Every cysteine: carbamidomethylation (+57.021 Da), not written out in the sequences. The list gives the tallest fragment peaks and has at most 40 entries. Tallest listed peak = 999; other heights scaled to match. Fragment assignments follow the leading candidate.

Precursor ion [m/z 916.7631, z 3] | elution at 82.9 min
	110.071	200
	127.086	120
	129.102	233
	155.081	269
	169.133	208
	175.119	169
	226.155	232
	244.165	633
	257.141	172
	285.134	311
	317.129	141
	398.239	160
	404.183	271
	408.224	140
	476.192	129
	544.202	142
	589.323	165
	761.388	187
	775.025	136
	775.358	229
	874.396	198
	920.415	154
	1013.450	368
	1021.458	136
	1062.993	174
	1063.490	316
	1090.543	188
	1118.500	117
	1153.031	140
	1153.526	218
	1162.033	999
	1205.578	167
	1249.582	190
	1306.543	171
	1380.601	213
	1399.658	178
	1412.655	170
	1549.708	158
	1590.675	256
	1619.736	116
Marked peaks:
| m/z | ion |
|---|---|
| 175.119 | y1 |
| 761.388 | y8 |
| 1090.543 | y11 |
| 1205.578 | y12 |
| 1399.658 | y14 |
| 1619.736 | y16 |
| 920.415 | y18++ |
| 1013.450 | y20++ |
| 1062.993 | y21++ |
| 1162.033 | y23++ |
| 1153.031 | y23-H2O++ |
| 1153.526 | y23-NH3++ |
| 155.081 | b2-H2O |
| 408.224 | b5-H2O |
| 110.071 | Imm-H |
| 1063.490 | y21++ M+1 |
Suggested sequence: ATGPVPTVGEGYGYGHDSELSQASAAAR
Confidence: fairly confident, 90%
Modified residues: none
Elemental formula: C117H178N34O43
Precursor mass error: -4.1 ppm
Bond coverage: 10 of 27
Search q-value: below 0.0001
From protein: RNA binding motif protein 4 (Rbm4, A1L3S3)
Organism: Mus musculus
Order taken from the database: A1-V5, P6-T7, G9-E10, G11-Y12, G13-Y14, G15-H16, S18-L20, S21-A27
Probable second peptide in the scan: HFHYWFVESQNDPK, charge 2, m/z 917.42; its peaks: y2 244.165, b2 285.134, y10 1249.582, y11 1412.655, y12 1549.708, b12 1590.675

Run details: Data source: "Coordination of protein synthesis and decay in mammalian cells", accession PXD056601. The biological material was derived from Mus musculus. For digestion, trypsin was used. The fragmentation method was HCD, and the measurements were made on Orbitrap Exploris 480.